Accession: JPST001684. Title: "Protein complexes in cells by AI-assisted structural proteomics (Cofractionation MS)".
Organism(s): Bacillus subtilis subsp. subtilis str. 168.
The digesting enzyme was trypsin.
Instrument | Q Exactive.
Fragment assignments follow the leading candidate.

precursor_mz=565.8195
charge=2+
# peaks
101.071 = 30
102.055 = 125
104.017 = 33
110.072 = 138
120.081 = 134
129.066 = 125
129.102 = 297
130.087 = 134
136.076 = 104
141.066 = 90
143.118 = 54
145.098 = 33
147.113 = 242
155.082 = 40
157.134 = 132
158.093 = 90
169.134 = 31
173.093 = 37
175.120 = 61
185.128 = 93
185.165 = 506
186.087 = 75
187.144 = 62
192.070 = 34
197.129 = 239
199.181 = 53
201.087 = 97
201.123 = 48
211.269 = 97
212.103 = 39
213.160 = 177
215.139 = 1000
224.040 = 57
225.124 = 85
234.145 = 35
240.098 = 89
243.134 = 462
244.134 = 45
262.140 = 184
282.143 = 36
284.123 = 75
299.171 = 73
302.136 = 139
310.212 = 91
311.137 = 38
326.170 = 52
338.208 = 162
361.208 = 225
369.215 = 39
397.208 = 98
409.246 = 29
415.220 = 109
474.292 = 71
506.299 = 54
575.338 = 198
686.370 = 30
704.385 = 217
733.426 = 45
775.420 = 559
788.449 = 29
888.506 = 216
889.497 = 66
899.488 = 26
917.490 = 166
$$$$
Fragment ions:
102.055 → a1
129.102 → y1-18
130.087 → y1-17
147.113 → y1
157.134 → internal IA-28
173.093 → internal AE-28
185.128 → internal IA
185.165 → internal IV-28
201.087 → internal AE
213.160 → internal IV
215.139 → a2
225.124 → b2-18
243.134 → b2
262.140 → y2
284.123 → internal AET-18
302.136 → internal AET
338.208 → b3-18
361.208 → y3
409.246 → b4-18
415.220 → internal IAET
474.292 → y4
575.338 → y5
686.370 → y6-18
704.385 → y6
775.420 → y7
888.506 → y8
Leading candidate: ELIAETIVDK - very strong, 99%
Mods: none; Formula: C50H87N11O18; Error: +1.2 ppm; Matched intensity: 68%; Backbone bonds with an ion: 8 of 9; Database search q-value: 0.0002; Source protein: Uncharacterized metallophosphoesterase-like protein YydB (yydB, Q45600); Position in protein: 407-416; Species: Bacillus subtilis; Precursor neutral mass: 1129.624 Da; Order not shown by the fragments: E1-L2